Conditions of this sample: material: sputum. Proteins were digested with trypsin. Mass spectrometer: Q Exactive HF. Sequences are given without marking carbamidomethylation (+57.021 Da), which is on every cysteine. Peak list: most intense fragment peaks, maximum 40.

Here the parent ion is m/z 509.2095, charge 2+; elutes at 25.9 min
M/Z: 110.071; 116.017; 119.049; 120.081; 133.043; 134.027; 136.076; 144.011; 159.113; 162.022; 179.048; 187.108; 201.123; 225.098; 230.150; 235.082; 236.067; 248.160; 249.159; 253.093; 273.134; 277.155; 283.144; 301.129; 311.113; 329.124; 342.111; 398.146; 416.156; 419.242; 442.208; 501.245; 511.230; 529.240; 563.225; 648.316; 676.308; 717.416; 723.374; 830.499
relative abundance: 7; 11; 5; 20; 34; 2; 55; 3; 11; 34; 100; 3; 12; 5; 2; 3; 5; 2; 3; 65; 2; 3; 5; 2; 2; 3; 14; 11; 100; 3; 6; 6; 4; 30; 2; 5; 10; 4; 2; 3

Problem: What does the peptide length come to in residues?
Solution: Residue count: 7.

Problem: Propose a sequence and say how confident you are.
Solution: DHYIFYC
Chance of being right: 0.98

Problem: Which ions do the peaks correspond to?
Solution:
- imm H, 110.071
- imm F, 120.081
- imm C(cam), 133.043
- imm Y, 136.076
- y_1, 179.048
- a_2, 225.098
- b_2-18, 235.082
- int YI-28, 249.159
- b_2, 253.093
- int HY-28, 273.134
- int YI, 277.155
- int HY, 301.129
- y_2, 342.111
- b_3-18, 398.146
- b_3, 416.156
- a_4, 501.245
- b_4-18, 511.230
- b_4, 529.240
- a_5, 648.316
- b_5, 676.308

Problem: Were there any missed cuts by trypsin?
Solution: None were missed.

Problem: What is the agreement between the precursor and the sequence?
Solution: The m/z should be 509.2104 in theory, so the error is -1.7 ppm.